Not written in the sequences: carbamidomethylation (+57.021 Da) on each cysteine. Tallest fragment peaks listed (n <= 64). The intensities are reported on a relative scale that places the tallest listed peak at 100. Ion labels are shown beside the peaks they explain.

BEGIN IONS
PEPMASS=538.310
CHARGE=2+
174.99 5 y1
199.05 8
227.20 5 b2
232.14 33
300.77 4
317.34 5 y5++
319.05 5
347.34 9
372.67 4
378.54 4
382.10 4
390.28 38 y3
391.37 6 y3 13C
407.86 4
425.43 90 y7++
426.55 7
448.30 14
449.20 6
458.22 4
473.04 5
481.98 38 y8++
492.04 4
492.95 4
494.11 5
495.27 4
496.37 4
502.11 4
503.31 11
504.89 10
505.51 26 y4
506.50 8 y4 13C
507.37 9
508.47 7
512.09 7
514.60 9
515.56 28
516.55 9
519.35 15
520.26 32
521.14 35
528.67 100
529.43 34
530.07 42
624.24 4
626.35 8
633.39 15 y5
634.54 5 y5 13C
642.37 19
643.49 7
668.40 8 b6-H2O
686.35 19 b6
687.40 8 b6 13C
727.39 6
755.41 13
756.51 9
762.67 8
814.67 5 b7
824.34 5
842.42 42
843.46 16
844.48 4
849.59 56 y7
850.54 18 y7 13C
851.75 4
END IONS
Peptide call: ILSEKDKSR (secure, 99%)
PTMs: none; Formula: C45H82N14O16; Explained intensity: 36%; Backbone bonds with an ion: 7 of 8; Protein: Serpin B8 (Serpinb8, O08800); Species: Mus musculus; Precursor neutral mass: 1074.605 Da

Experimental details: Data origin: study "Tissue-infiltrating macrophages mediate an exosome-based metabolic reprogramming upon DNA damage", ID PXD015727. Derived from Mus musculus. Sample conditions: run type: fraction series; material: bone marrow-derived macrophage conditioned medium; medium: serum-free medium; time: 24 hours culture; extract: SDS-PAGE gel slices, in-gel trypsin digest. Enzyme used for proteolysis: trypsin. Instrument | LTQ Orbitrap. MS2 resolution: low (0.5 m/z tolerance).